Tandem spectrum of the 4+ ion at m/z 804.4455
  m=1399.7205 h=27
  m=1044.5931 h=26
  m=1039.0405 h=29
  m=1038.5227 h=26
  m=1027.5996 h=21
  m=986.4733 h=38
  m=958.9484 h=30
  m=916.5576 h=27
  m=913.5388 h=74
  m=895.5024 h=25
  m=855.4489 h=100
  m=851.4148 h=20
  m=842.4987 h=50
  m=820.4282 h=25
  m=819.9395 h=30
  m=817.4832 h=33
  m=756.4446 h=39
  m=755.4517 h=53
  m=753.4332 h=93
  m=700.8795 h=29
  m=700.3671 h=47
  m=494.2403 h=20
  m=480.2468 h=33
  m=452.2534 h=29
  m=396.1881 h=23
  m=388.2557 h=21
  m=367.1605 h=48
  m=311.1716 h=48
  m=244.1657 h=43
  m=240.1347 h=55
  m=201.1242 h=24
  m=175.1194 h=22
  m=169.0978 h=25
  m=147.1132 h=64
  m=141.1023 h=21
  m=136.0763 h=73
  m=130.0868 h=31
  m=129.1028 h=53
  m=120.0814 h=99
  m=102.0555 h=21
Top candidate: PAAAPPPTPLRADGAPSAAPPDGLLASPDLGLLK (prob. 90%)
Theoretical neutral mass: 3213.7398 Da; Precursor mass error: +4.1 ppm; Bond coverage: 9 of 33; Protein: Transcription factor JunD (JUND, P17535); Residues: 64-97; Organism: Homo sapiens; Observed mass: 3213.753 Da; Residues the ladder does not order: P1-A2, P5-A18, P20-G23, S27-L33
Ion assignments: y1-H2O (129.1028) | y1-NH3 (130.0868) | a2 (141.1023) | y1 (147.1132) | b2 (169.0978) | b3 (240.1347) | b4 (311.1716) | internal PPDG (367.1605) | internal PPDGL (480.2468) | y15++ (753.4332) | b18++ (819.9395) | y8 (842.4987) | b19++ (855.4489) | b10-H2O (895.5024) | y9 (913.5388) | b23++ (1038.5227)

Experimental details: Taxonomy: Homo sapiens. Sample conditions: material: cell line; strain: IGROV1. Digestion of the proteins employed trypsin. Ions fragmented via HCD.